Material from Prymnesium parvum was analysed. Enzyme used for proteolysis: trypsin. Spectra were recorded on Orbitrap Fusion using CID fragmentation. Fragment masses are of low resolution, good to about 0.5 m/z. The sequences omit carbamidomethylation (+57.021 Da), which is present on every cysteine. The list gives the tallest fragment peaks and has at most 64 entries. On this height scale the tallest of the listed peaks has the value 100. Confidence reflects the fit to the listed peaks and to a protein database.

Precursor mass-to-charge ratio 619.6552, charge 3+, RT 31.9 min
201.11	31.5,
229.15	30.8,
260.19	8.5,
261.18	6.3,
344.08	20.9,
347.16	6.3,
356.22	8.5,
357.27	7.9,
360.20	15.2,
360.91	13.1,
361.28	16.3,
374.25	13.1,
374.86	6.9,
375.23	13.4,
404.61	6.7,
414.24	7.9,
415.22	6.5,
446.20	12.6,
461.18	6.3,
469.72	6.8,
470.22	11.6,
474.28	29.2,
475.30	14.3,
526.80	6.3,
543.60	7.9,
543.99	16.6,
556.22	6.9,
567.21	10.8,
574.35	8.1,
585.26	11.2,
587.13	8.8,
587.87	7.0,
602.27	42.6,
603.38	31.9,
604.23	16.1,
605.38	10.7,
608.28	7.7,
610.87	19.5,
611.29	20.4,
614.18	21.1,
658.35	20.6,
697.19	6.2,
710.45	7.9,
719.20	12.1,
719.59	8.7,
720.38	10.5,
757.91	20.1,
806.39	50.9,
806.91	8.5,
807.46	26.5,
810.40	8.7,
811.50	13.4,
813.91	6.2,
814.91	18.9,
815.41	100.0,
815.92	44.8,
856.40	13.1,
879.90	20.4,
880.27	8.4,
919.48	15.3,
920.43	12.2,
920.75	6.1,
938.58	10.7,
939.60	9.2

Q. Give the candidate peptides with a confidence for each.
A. VEDAKPVAQLSDEKAEK (confidence 0.99)

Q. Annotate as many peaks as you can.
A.
- y15^2, 815.41
- y7, 806.39
- a2, 201.11
- b2, 229.15
- b3, 344.08
- y16^2, 879.90
- y14^2, 757.91
- y8, 919.48
- y6^2, 360.20
- y4, 475.30
- b16^2, 856.40
- b9^2, 470.22
- b9, 938.58
- b8, 810.40
- b4, 415.22
- y3, 347.16

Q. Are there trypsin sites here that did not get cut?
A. 1 left uncut: after K14.

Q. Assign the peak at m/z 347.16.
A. m/z: 347.16 | Ion: y3 | Description: the last 3 residues (AEK), charge 1+